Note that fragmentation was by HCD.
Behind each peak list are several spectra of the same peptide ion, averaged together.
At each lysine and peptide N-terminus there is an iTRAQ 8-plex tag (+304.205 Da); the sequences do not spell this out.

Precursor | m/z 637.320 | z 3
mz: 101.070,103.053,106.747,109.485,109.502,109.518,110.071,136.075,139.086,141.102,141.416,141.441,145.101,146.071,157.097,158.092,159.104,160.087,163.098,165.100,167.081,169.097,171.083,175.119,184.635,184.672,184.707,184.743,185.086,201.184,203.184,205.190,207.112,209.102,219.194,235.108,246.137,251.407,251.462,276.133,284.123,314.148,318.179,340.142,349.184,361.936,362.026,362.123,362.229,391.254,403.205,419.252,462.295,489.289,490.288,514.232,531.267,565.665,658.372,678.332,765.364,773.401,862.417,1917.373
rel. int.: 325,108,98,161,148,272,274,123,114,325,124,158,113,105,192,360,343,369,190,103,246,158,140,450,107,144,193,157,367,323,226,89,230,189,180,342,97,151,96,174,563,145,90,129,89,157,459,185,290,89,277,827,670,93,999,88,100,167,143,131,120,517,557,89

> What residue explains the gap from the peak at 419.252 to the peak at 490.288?
Gap: 71.036 | Match: alanine (A) | Residue mass: 71.037

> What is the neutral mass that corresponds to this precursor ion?
A neutral mass of 1908.938 Da follows from (m/z − 1.00728) × 3.

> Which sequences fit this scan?
GGAPADFQPSFQGGGGR
Confidence: very high, 99%

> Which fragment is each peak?
y1 (175.119); y5 (403.205); y6 (531.267); y7 (678.332); y8 (765.364); y9 (862.417); b1 (362.229); b2 (419.252); b3 (490.288); b5 (658.372); b6 (773.401); y1-NH3 (158.092); y6-NH3 (514.232); a2 (391.254); a3 (462.295); int(PAD) (284.123); imm. Q (101.070)

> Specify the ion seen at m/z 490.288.
That peak, m/z 490.288, is b3: the first 3 residues (GGA), charge 1+.

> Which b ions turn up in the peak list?
b1, b2, b3, b5 and b6.

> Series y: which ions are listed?
y1, y5, y6, y7, y8 and y9.

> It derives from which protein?
Small ribosomal subunit protein eS10z (RPS10A, Q9SW09), residues 140 to 156.